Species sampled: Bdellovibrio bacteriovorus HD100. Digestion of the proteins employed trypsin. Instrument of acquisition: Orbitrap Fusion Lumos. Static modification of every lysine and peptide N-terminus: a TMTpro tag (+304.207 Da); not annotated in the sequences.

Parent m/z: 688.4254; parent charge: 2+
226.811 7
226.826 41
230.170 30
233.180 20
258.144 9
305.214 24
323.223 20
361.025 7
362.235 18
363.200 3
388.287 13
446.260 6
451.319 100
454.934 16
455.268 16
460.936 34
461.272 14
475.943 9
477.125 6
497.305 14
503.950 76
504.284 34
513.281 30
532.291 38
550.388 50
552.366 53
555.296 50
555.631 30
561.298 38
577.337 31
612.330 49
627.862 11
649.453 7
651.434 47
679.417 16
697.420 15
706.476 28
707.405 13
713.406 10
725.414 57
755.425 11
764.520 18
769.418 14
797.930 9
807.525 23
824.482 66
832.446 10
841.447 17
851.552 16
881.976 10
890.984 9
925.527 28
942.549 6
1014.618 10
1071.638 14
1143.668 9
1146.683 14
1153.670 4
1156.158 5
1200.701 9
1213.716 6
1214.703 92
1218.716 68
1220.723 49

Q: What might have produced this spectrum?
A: GYSIVTK - 0.99

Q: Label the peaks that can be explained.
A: y1+ at 451.32 | y2+ at 552.37 | y3+ at 651.43 | y4+ at 764.52 | y5+ at 851.55 | y6+ at 1014.62 | b1+ at 362.24 | b3+ at 612.33 | b4+ at 725.41 | b5+ at 824.48 | b6+ at 925.53 | b4-H2O+ at 707.41 | a2+ at 497.31 | a4+ at 697.42 | parent-H2O++ at 679.42 | whole tag at 305.21

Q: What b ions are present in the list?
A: b1, b3, b4, b5 and b6.

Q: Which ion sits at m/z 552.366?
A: The m/z 552.366 peak is y2+, meaning the last 2 residues (TK), charge 1+.